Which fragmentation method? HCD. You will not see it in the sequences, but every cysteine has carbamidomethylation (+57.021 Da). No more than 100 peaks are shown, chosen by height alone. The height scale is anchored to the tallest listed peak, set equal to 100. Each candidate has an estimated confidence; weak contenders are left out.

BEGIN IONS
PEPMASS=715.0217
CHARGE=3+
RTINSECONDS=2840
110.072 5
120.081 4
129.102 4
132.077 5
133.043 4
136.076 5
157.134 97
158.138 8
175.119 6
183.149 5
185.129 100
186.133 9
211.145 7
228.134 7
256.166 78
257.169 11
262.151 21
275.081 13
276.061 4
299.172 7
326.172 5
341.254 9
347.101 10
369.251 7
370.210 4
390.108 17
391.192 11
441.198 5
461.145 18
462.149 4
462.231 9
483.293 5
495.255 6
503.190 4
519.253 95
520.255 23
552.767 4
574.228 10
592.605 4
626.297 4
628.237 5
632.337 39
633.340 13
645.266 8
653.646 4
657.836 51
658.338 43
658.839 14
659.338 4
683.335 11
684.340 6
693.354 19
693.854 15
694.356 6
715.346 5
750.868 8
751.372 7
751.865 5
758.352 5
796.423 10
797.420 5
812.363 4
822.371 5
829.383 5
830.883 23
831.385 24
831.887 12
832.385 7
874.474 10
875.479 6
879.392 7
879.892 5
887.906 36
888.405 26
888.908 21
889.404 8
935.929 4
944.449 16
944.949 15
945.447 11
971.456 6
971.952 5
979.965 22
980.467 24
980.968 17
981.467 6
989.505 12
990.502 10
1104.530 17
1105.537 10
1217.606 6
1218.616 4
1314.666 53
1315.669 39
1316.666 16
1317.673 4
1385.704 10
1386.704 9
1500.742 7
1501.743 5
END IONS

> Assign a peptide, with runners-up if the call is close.
  ALALNCDAPLDDKIGAESRN	0.99

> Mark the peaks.
185.129: b2
157.134: a2
256.166: b3
1314.666: y12
657.836: y12(2+)
658.338: y12(2+) iso1
1315.669: y12 iso1
887.906: y16(2+)
888.405: y16(2+) iso1
980.467: y18(2+) iso1
831.385: y15(2+) iso1
830.883: y15(2+)
979.965: y18(2+)
888.908: y16(2+) iso2
693.354: y13(2+)
461.145: internal-NCDA
390.108: internal-NCD
1104.530: y10
980.968: y18(2+) iso2
944.449: y17(2+)
1316.666: y12 iso2
944.949: y17(2+) iso1
693.854: y13(2+) iso1
658.839: y12(2+) iso2
275.081: internal-NC
989.505: y9
831.887: y15(2+) iso2
945.447: y17(2+) iso2
257.169: b3 iso1
1105.537: y10 iso1
347.101: internal-CDA
874.474: y8
1385.704: y13
990.502: y9 iso1
341.254: a4
1386.704: y13 iso1
186.133: b2 iso1
750.868: y14(2+)
158.138: a2 iso1
889.404: y16(2+) iso3
228.134: internal-LN
879.392: y16-NH3(2+)
369.251: b4
751.372: y14(2+) iso1
1500.742: y14
832.385: y15(2+) iso3
211.145: internal-PL
299.172: internal-ALN
694.356: y13(2+) iso2
875.479: y8 iso1
971.456: y18-NH3(2+)
1217.606: y11
495.255: y9(2+)
981.467: y18(2+) iso3
1501.743: y14 iso1
879.892: y16-NH3(2+) iso1
183.149: internal-PL-CO
441.198: internal-PLDD
326.172: internal-PLD
822.371: y15-NH3(2+)
971.952: y18-NH3(2+) iso1
483.293: b5
829.383: b8
758.352: b7
1218.616: y11 iso1
503.190: internal-LNCD
659.338: y12(2+) iso3
935.929: y17-NH3(2+)
462.149: internal-NCDA iso1
1317.673: y12 iso3
812.363: b8-NH3
626.297: b6-NH3
552.767: y10(2+)
653.646: y18(3+)
133.043: immonium C(cam)